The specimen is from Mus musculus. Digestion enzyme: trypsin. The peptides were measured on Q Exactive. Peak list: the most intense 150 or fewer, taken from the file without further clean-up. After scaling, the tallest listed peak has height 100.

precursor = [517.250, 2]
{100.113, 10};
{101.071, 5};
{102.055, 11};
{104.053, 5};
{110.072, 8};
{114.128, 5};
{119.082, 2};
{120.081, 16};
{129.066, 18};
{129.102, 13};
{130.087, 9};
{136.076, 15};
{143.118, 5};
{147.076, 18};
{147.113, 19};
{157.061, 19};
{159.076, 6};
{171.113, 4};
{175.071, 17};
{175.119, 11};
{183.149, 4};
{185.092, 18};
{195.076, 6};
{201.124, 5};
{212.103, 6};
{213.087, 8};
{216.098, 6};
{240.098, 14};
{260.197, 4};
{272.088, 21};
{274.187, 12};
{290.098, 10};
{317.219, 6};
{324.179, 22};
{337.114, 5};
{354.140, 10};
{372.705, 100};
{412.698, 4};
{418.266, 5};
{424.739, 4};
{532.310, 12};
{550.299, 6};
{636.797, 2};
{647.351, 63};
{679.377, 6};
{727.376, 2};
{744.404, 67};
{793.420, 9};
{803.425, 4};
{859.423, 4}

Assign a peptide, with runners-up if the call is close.
SSDPPFEVR
Reliability: 99%
Close rivals: none close

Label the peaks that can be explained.
102.055: imm E
120.081: imm F
147.076: a2
157.061: b2-H2O
175.071: b2
175.119: y1
185.092: internal-DP-CO
213.087: internal-DP
272.088: b3-H2O
274.187: y2
290.098: b3
324.179: y5(2+)
372.705: y6(2+)
550.299: y4
647.351: y5
727.376: y6-NH3
744.404: y6
859.423: y7

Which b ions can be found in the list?
b2 and b3.

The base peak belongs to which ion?
The m/z 372.705 peak is y6(2+), meaning the last 6 residues (PPFEVR), charge 2+.

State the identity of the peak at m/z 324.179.
For m/z 324.179, the assignment is y5(2+): the last 5 residues (PFEVR), charge 2+.